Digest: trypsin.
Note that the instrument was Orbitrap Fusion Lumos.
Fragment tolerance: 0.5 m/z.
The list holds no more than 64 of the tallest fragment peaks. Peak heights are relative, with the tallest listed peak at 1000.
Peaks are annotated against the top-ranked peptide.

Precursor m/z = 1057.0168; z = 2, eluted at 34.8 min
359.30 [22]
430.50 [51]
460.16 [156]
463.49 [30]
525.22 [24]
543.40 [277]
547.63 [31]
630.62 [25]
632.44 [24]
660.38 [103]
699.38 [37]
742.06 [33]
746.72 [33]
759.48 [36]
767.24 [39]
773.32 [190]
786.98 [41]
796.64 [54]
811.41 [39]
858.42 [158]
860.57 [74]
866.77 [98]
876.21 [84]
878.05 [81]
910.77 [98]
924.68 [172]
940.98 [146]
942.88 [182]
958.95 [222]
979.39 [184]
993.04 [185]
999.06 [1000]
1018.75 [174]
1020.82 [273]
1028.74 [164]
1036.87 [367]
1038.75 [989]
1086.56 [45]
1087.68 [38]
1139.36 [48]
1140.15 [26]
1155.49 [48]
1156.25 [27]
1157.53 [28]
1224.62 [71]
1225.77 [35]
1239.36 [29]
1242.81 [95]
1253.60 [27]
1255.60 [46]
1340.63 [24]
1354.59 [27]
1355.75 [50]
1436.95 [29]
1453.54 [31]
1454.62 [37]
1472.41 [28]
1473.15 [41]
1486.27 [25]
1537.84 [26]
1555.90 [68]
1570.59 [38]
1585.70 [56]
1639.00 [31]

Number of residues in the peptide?
17 amino acid residues.

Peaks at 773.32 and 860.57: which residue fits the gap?
The gap comes to 87.25. The residue that fits is serine (S), residue mass 87.03.

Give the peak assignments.
y3 = 359.30, y5 = 543.40, y7 = 759.48, y8 = 858.42, y10 = 1086.56, y11 = 1253.60, y12 = 1340.63, y13 = 1453.54, b2 = 460.16, b4 = 660.38, b5 = 773.32, b6 = 860.57, b9 = 1255.60, b10 = 1354.59, b12 = 1570.59, y5-H2O = 525.22, y11-H3PO4 = 1155.49, y12-H3PO4 = 1242.81, y13-H3PO4 = 1355.75, y15-H3PO4 = 1555.90, y16-H2O(2+) = 876.21, b9-H3PO4 = 1157.53, b13-H3PO4 = 1585.70, a4 = 632.44, y10 M+1 = 1087.68

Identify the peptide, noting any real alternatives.
[TMT6plex]-DDSIISS[Phospho]LDVTDIAPSR
Probability: 98%

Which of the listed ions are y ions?
y3, y5, y7, y8, y10, y11, y12 and y13.

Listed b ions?
b2, b4, b5, b6, b9, b10 and b12.

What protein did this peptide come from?
DNA repair protein XRCC4 (XRCC4, Q13426), residues 254 to 270.

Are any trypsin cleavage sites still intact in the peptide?
No.